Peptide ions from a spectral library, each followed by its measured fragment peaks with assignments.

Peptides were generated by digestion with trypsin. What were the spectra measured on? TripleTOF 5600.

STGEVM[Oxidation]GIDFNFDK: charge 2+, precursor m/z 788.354
129.102, 11 [y1-H2O+]; 136.072, 19; 138.093, 9;
169.097, 11; 201.120, 9; 228.094, 24 [b3-H2O+];
229.118, 11; 229.157, 20; 241.120, 11;
244.131, 12 [y2-H2O+]; 262.137, 19 [y2+]; 286.139, 16 [int GEV];
327.141, 12; 347.155, 12; 362.181, 11;
375.159, 24; 409.216, 12 [y3+]; 433.185, 11;
456.211, 11 [b5-H2O+]; 474.221, 20 [b5+]; 523.256, 23 [y4+];
526.275, 12; 570.247, 15; 601.260, 15;
603.271, 15; 621.276, 20; 670.330, 20 [y5+];
673.864, 19; 677.292, 45; 753.362, 35;
756.347, 37; 770.181, 19; 779.370, 16;
785.344, 58 [y6+]; 791.364, 24 [b8+]; 829.209, 12;
898.437, 20 [y7+]; 921.449, 11; 932.424, 12;
955.450, 100 [y8+]; 956.420, 15; 956.486, 15;
966.417, 15; 984.423, 12; 1012.466, 11;
1038.494, 16 [y9-CH4SO+]; 1102.471, 39 [y9+]; 1102.527, 19;
1103.514, 40; 1128.961, 11; 1201.559, 29 [y10+];
1202.545, 15; 1219.484, 11; 1246.634, 9;
1305.664, 8; 1314.555, 8 [b12+]; 1323.632, 8 [y12-CH4SO+];
1330.608, 9 [y11+]; 1347.651, 11; 1360.542, 12;
1387.596, 13 [y12+]; 1430.574, 8; 1587.686, 8;
1767.823, 8
P(correct): 99%

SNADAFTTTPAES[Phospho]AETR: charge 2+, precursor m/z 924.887
202.085, 2 [b2+]; 228.094, 1; 276.169, 3 [y2+];
353.111, 2; 371.121, 2 [b4-NH3+]; 388.142, 5 [b4+];
396.152, 1; 405.197, 2; 406.139, 2;
415.180, 1; 439.172, 1; 441.166, 2 [b5-H2O+];
442.156, 5 [b5-NH3+]; 459.188, 6 [b5+]; 460.184, 2;
476.252, 3 [y4+]; 545.269, 2 [y5-H3PO4+]; 561.234, 2;
571.211, 3; 588.246, 3 [b6-H2O+]; 589.241, 2;
606.243, 7 [b6+]; 626.234, 1; 643.250, 6 [y5+];
668.269, 1; 672.252, 2; 689.292, 2 [b7-H2O+];
690.270, 3 [b7-NH3+]; 707.296, 3 [b7+]; 708.312, 2;
772.341, 2; 783.328, 2; 790.341, 3 [b8-H2O+];
808.358, 6 [b8+]; 825.384, 2; 842.399, 21 [y8-H3PO4+];
843.321, 2 [y7+]; 855.335, 2; 873.376, 4;
891.374, 8 [b9-H2O+]; 909.381, 5 [b9+]; 915.896, 3 [precursor-H2O++];
916.387, 5 [precursor-NH3++]; 940.376, 34 [y8+]; 943.448, 5 [y9-H3PO4+];
1023.420, 2 [y9-H2O+]; 1041.432, 12 [y9+]; 1042.464, 2;
1044.507, 8 [y10-H3PO4+]; 1142.466, 11 [y10+]; 1143.525, 1;
1145.529, 12 [y11-H3PO4+]; 1206.531, 2 [b12+]; 1225.502, 1 [y11-H2O+];
1243.521, 15 [y11+]; 1292.613, 8 [y12-H3PO4+]; 1293.600, 2;
1363.639, 2 [y13-H3PO4+]; 1390.596, 7 [y12+]; 1461.619, 5 [y13+];
1478.672, 2 [y14-H3PO4+]; 1750.789, 4; 1812.755, 4;
1848.772, 100 [precursor+]
P(correct): 98%